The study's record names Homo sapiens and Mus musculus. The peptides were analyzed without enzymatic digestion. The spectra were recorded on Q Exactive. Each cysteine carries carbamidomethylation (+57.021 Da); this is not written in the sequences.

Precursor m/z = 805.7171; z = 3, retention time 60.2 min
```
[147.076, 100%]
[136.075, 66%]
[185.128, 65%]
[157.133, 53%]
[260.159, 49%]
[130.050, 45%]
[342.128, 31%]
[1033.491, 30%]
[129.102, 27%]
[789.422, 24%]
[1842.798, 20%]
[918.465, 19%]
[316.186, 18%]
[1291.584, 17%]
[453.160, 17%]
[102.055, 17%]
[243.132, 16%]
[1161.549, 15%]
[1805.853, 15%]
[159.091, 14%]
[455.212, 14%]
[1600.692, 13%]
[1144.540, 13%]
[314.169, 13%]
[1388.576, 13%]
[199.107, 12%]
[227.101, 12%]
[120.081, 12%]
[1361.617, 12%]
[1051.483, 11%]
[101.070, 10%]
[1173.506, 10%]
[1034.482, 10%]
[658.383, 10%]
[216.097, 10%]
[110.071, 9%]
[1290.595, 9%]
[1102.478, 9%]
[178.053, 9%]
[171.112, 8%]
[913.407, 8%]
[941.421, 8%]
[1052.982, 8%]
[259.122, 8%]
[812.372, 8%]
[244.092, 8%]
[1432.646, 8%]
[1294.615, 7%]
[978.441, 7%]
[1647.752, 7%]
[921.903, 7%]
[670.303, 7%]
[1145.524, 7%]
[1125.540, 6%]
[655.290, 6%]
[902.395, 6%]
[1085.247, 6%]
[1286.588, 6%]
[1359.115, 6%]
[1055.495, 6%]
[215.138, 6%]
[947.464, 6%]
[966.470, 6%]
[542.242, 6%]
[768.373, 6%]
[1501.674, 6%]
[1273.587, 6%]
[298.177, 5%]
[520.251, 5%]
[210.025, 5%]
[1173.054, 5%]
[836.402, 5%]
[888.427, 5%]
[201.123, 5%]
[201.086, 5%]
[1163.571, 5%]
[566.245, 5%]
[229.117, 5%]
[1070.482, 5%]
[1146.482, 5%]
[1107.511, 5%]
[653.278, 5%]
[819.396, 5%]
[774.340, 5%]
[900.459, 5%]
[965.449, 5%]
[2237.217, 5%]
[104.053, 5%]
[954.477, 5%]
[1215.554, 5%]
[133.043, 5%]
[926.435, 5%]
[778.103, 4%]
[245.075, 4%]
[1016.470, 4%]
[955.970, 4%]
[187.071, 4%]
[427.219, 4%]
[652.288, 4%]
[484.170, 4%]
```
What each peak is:
y1	147.076
y2	260.159
y5	658.383
y6	789.422
y7	918.465
y8	1033.491
y9	1161.549
y10	1290.595
y11	1361.617
y14	1647.752
y18++	1051.483
b2	185.128
b3	314.169
b6	655.290
b7	768.373
b11	1125.540
y1-NH3	130.050
y2-NH3	243.132
y7-H2O	900.459
y8-NH3	1016.470
b9-H2O	965.449
a2	157.133
EP-CO internal	199.107
AE internal	201.086
LS internal	201.123
SQ internal	216.097
EP internal	227.101
DL internal	229.117
QD internal	244.092
ED internal	245.075
PED internal	342.128
PEDL internal	455.212
PEDLS internal	542.242
PEDLSQ internal	670.303
immonium Q	101.070
immonium E	102.055
immonium M	104.053
Matches:
* ALEPEDLSQAAEQDEMRLELQ - 99%
Calculated mass: 2414.1271 Da
Explained intensity: 54%
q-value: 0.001
From protein: Somatostatin (SST, P61278)
Protein positions: 67-87
Neutral mass: 2414.129 Da